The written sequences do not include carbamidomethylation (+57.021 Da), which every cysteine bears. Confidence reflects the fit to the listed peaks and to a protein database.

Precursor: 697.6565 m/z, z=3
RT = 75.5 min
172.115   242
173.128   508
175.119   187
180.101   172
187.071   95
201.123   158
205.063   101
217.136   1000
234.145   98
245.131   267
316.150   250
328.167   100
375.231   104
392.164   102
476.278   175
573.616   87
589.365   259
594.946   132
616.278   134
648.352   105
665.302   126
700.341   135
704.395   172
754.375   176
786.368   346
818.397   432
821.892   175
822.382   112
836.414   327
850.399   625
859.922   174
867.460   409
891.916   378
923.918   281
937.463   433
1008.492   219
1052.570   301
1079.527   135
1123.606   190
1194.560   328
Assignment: MLM[Oxidation]GAGDEM[Oxidation]AGKYDLTSLR
Confidence: firm
Mods: oxidation on M3 and oxidation on M9; Formula: C86H143N23O31S3; Monoisotopic mass: 2089.9482 Da; Mass error: -0.3 ppm; Bonds covered: 13 of 18; Protein match: acetate--CoA ligase (BATR1942_12650, A0ABM5M020); Residues: 309-327; Order not fixed by the main ion series: M1-L2, G6-D7, E8-M9, G11-K12, S17-L18
Fragment matches: a2 217.136 | y16^2+ 850.399 | y16-CH4SO^2+ 818.397 | y7 867.460 | y17-CH4SO^2+ 891.916 | y14^2+ 786.368 | y9 1052.570 | y17^2+ 923.918 | b2 245.131 | y5 589.365 | y10 1123.606 | y1 175.119 | y14-CH4SO^2+ 754.375 | y15^2+ 821.892 | y4 476.278 | y6 704.395 | y12^2+ 700.341 | y17^3+ 616.278 | y3 375.231 | b3 392.164 | internal M[Oxidation]G 205.063 | b3-CH4SO 328.167
Another precursor seems to contribute: SIDAATGMATELSK, 2+, precursor 697.85. Ions: b2 201.123 | y2 234.145 | b3 316.150 | y6 648.352 | y8 836.414 | y9 937.463 | y12 1194.560

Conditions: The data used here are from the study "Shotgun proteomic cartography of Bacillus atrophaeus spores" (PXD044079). Organism(s): Bacillus atrophaeus ATCC 9372. The proteins were cleaved with trypsin. The mass spectrometer was Q Exactive HF.